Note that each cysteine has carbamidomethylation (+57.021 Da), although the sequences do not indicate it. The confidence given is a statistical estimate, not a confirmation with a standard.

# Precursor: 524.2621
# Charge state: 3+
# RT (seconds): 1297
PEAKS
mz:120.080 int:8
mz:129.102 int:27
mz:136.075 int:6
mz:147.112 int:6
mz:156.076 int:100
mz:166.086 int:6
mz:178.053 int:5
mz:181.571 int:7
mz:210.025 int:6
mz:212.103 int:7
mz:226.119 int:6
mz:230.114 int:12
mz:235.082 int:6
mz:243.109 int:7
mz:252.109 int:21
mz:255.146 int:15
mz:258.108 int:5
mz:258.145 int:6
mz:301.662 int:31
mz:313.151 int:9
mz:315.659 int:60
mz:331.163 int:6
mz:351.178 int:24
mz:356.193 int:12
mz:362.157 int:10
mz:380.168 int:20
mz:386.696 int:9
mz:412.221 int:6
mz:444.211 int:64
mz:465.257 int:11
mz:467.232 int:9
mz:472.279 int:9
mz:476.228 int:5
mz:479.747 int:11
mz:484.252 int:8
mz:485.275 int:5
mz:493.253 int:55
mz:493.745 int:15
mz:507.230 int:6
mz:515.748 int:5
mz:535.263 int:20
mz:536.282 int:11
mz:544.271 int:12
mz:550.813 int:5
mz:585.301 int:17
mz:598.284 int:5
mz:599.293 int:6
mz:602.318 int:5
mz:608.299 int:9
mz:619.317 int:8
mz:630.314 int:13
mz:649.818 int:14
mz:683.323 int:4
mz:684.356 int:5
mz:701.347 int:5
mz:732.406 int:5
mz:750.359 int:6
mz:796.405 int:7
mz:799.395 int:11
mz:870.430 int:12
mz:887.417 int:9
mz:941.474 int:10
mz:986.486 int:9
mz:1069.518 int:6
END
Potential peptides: {"HNQIHAADVTQTVH": 0.99}
Modified residues: none
Elemental formula: C66H103N23O22
Monoisotopic mass: 1569.7648 Da
Mass error: -0.2 ppm
Share of listed intensity explained: 74%
Backbone bonds with an ion: 12 of 13
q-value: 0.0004
Source protein: Dual specificity calcium/calmodulin-dependent 3',5'-cyclic nucleotide phosphodiesterase 1B (PDE1B, Q01064)
Position in protein: 223-236
Taxon: Homo sapiens
Measured neutral mass: 1569.764 Da
Cleavage: one end was not made by the enzyme
Fragment assignments:
- y1, 156.076
- y2, 255.146
- y3, 356.193
- y4, 484.252
- y5, 585.301
- y7, 799.395
- y8, 870.430
- y9, 941.474
- b2, 252.109
- b3, 380.168
- b4, 493.253
- b5, 630.314
- b5(2+), 315.659
- b6, 701.347
- b6(2+), 351.178
- b7(2+), 386.696
- b8, 887.417
- b8(2+), 444.211
- b9, 986.486
- b9(2+), 493.745
- b10(2+), 544.271
- b11(2+), 608.299
- b2-NH3, 235.082
- b3-H2O, 362.157
- b4-NH3, 476.228
- b10-H2O, 1069.518
- b10-H2O(2+), 535.263
- b11-H2O(2+), 599.293
- b12-H2O(2+), 649.818
- a4, 465.257
- a5, 602.318
- int. TQ-H2O, 212.103
- int. TQ, 230.114
- int. NQ, 243.109
- int. AAD, 258.108
- int. TQT-H2O, 313.151
- int. TQT, 331.163

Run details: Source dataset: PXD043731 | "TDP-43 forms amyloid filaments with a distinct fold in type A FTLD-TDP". The biological material was derived from Homo sapiens. The study determines cryo-EM structures of assembled TDP-43 filaments from prefrontal cortex of individuals with type A FTLD-TDP. Mass spectrometry of the sarkosyl-insoluble, pronase-treated filament fraction was used to identify post-translational modifications of assembled TDP-43. The two runs are STAGE-tip fractions of chymotryptic digests; there is no control group. enzyme=chymotrypsin. Peptides were fragmented with HCD and the spectra were recorded on Orbitrap Eclipse.